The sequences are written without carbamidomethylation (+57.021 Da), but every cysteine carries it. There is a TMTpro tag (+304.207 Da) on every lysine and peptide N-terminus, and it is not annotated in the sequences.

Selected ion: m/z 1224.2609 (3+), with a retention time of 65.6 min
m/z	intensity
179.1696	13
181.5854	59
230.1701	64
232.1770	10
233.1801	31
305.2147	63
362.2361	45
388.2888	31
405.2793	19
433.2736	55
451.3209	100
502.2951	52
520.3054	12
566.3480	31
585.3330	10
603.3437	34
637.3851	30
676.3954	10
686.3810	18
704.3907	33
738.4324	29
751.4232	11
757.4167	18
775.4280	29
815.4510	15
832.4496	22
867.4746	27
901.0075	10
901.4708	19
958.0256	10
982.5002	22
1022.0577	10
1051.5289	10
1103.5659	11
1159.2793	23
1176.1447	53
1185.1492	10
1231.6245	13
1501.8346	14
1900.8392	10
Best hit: GAST[Phospho]TAGS[Phospho]TTGATTGANAVQSKDETADK
Confidence: doubtful
Could also be: GASTT[Phospho]AGS[Phospho]TTGATTGANAVQSKDETADK (doubtful); GAST[Phospho]TAGST[Phospho]TGATTGANAVQSKDETADK (doubtful); GAST[Phospho]TAGSTTGAT[Phospho]TGANAVQSKDETADK (doubtful)
Neutral mass: 3669.761 Da
Fragment matches (top candidate):
* 305.2147 = intact tag
* 362.2361 = b1+
* 405.2793 = a2+
* 433.2736 = b2+
* 451.3209 = y1+
* 502.2951 = b3-H2O+
* 520.3054 = b3+
* 566.3480 = y2+
* 603.3437 = b4-H3PO4+
* 637.3851 = y3+
* 704.3907 = b5-H3PO4+
* 738.4324 = y4+
* 751.4232 = y8++
* 775.4280 = b6-H3PO4+
* 815.4510 = y9++
* 832.4496 = b7-H3PO4+
* 867.4746 = y5+
* 982.5002 = y6+
* 1501.8346 = y8+

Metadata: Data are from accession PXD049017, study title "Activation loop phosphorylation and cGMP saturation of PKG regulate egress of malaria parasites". Species sampled: Plasmodium falciparum 3D7. Conditions of this sample: strain: 3D7; material: schizonts; treatment: compound 2 for 2 h then washout for 15 min; extract: phosphopeptides (SMOAC TiO2 and Fe-NTA), high pH reversed-phase fraction; tmt mix: PKG-GFP control, pkg T695A and pkg T695E lines (rapamycin treated), 3 biological x 2 technical replicates; fraction: 4. Proteins were proteolysed with trypsin. Instrument used: Orbitrap Eclipse. Fragmentation used: HCD.